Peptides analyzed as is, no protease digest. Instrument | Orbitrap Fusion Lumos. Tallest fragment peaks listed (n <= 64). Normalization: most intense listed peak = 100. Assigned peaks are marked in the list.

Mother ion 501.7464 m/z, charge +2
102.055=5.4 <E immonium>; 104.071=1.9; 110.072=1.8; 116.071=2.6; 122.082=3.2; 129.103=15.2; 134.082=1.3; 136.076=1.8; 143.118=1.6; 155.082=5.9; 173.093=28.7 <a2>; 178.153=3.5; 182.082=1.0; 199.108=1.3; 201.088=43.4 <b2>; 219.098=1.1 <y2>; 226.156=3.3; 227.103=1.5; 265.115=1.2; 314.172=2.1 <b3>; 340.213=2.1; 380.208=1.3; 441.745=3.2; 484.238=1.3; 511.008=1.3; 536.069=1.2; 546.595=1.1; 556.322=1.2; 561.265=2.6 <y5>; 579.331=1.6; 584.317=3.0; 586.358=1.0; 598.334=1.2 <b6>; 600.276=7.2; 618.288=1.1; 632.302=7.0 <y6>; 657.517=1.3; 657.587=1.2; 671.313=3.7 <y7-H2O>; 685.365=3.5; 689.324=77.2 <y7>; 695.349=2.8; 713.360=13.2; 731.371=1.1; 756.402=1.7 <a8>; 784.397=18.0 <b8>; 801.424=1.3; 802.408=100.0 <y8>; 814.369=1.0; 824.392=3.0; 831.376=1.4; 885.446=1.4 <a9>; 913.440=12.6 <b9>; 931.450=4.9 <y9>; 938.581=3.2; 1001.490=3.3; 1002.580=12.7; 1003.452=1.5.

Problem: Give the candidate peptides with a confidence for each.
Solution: AELGARGEEA
P(correct): 99%